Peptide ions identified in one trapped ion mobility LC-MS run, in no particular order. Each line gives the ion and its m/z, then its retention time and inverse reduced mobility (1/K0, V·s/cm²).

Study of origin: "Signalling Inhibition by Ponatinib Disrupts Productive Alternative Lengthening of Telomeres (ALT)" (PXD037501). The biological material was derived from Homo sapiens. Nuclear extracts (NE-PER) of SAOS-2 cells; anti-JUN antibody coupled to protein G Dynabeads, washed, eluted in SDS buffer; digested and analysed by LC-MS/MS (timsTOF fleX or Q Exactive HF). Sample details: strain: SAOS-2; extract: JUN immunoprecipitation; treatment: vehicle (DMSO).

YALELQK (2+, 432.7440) RT 28.2 min; 1/K0 = 0.732
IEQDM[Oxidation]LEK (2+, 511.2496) RT 13.9 min; 1/K0 = 0.816
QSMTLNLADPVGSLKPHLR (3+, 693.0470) RT 62.0 min; 1/K0 = 0.888
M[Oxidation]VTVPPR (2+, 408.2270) RT 15.5 min; 1/K0 = 0.719
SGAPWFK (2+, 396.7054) RT 30.6 min; 1/K0 = 0.698
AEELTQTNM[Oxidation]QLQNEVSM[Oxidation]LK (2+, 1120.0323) RT 57.9 min; 1/K0 = 1.163
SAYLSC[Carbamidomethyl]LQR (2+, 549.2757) RT 29.9 min; 1/K0 = 0.834
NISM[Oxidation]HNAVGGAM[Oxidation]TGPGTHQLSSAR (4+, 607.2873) RT 18.7 min; 1/K0 = 0.835
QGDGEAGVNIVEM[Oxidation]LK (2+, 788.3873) RT 52.6 min; 1/K0 = 0.975
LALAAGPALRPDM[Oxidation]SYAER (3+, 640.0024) RT 44.4 min; 1/K0 = 0.875
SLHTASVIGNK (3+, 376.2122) RT 14.1 min; 1/K0 = 0.685
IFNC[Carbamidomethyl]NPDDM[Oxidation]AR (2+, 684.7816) RT 22.5 min; 1/K0 = 0.886
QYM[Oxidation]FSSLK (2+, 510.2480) RT 28.7 min; 1/K0 = 0.821
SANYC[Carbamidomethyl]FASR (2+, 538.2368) RT 19.9 min; 1/K0 = 0.806
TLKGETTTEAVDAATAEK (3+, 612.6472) RT 24.9 min; 1/K0 = 0.870
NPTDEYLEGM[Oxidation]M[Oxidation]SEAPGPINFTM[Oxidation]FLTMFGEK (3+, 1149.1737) RT 90.5 min; 1/K0 = 1.050
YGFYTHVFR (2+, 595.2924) RT 39.0 min; 1/K0 = 0.876
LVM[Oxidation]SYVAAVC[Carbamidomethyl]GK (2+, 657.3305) RT 36.0 min; 1/K0 = 0.958
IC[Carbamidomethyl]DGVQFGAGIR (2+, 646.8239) RT 41.7 min; 1/K0 = 0.877
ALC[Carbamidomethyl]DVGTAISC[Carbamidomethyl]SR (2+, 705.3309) RT 34.5 min; 1/K0 = 0.931
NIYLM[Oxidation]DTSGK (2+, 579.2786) RT 23.5 min; 1/K0 = 0.842
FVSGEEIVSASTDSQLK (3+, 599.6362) RT 51.5 min; 1/K0 = 0.869
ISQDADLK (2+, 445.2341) RT 13.2 min; 1/K0 = 0.748
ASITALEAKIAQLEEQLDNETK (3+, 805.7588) RT 82.3 min; 1/K0 = 1.004
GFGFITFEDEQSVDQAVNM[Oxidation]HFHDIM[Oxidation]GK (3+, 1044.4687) RT 77.5 min; 1/K0 = 1.052
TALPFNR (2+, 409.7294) RT 27.6 min; 1/K0 = 0.718
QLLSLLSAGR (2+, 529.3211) RT 60.6 min; 1/K0 = 0.831
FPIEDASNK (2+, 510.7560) RT 23.4 min; 1/K0 = 0.774
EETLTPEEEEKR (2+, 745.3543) RT 14.8 min; 1/K0 = 0.931
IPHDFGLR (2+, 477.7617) RT 27.8 min; 1/K0 = 0.785
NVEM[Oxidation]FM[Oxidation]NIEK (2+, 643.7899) RT 28.5 min; 1/K0 = 0.872
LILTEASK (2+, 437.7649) RT 24.1 min; 1/K0 = 0.755
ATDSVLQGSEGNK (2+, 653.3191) RT 15.8 min; 1/K0 = 0.859
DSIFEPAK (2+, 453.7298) RT 29.6 min; 1/K0 = 0.756
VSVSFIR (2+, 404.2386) RT 36.0 min; 1/K0 = 0.732
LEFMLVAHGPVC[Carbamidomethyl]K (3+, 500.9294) RT 53.2 min; 1/K0 = 0.780
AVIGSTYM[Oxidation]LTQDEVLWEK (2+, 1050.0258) RT 74.0 min; 1/K0 = 1.138
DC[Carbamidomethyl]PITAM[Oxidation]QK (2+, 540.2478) RT 14.0 min; 1/K0 = 0.819
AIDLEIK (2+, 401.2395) RT 36.8 min; 1/K0 = 0.738
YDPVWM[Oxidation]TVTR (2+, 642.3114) RT 45.3 min; 1/K0 = 0.877
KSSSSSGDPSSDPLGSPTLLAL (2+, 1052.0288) RT 77.0 min; 1/K0 = 1.120
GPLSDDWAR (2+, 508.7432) RT 33.6 min; 1/K0 = 0.792
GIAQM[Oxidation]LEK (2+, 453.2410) RT 20.7 min; 1/K0 = 0.755
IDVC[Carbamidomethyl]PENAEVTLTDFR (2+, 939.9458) RT 71.3 min; 1/K0 = 1.088
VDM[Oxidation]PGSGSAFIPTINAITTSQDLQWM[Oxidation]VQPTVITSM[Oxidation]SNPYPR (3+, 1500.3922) RT 84.3 min; 1/K0 = 1.224
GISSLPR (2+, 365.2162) RT 19.0 min; 1/K0 = 0.711
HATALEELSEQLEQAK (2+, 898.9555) RT 62.2 min; 1/K0 = 1.051
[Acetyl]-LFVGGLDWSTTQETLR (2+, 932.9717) RT 86.1 min; 1/K0 = 1.075
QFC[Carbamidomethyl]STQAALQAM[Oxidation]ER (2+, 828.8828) RT 28.0 min; 1/K0 = 1.003
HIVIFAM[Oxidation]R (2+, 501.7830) RT 26.4 min; 1/K0 = 0.809
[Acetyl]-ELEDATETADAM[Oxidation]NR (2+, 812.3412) RT 32.1 min; 1/K0 = 0.968
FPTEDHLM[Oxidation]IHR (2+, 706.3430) RT 25.3 min; 1/K0 = 0.929
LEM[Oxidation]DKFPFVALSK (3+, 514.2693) RT 59.0 min; 1/K0 = 0.794
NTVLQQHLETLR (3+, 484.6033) RT 34.4 min; 1/K0 = 0.793
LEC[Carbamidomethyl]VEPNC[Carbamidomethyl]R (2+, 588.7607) RT 17.1 min; 1/K0 = 0.817
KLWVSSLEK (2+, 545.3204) RT 30.9 min; 1/K0 = 0.851
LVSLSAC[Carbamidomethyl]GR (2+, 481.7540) RT 23.8 min; 1/K0 = 0.772
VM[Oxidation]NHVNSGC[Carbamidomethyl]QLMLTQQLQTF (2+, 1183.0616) RT 70.8 min; 1/K0 = 1.211
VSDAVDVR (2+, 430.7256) RT 15.1 min; 1/K0 = 0.754
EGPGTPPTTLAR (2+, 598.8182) RT 24.4 min; 1/K0 = 0.822
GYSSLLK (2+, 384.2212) RT 25.4 min; 1/K0 = 0.715
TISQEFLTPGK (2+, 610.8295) RT 39.5 min; 1/K0 = 0.845
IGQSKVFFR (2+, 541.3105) RT 23.7 min; 1/K0 = 0.860
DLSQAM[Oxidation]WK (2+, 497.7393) RT 27.3 min; 1/K0 = 0.792
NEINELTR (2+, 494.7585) RT 22.5 min; 1/K0 = 0.794
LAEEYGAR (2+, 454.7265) RT 15.0 min; 1/K0 = 0.773
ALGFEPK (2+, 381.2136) RT 24.2 min; 1/K0 = 0.715
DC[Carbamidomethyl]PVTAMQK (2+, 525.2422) RT 18.7 min; 1/K0 = 0.780
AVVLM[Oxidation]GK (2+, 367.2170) RT 12.6 min; 1/K0 = 0.702
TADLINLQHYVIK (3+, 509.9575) RT 60.3 min; 1/K0 = 0.796